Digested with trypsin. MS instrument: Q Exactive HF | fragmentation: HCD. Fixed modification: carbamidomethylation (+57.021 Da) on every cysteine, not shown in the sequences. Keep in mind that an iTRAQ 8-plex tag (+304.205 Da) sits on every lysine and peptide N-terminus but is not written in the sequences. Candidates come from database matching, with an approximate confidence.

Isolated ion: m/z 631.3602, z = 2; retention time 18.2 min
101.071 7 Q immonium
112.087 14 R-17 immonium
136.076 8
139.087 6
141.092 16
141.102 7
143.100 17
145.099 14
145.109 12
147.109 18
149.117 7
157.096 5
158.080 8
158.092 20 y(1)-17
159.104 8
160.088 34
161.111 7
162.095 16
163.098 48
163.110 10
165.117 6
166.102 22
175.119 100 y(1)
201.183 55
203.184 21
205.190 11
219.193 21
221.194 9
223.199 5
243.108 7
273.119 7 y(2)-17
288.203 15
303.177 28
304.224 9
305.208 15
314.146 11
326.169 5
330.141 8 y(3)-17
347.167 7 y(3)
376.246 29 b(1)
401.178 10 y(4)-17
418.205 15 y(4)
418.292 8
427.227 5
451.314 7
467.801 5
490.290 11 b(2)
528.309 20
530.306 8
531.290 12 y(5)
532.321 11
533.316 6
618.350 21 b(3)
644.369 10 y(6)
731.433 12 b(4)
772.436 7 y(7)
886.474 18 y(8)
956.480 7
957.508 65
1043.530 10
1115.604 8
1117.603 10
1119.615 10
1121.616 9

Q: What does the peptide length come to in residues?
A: Residue count: 9.

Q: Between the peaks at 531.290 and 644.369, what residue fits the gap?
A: Subtraction gives 113.079, which matches the residue mass of leucine or isoleucine (L/I) (113.084).

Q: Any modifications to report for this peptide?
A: Modifications to report: none.

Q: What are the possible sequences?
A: ANQIIAGDR - very high, 99%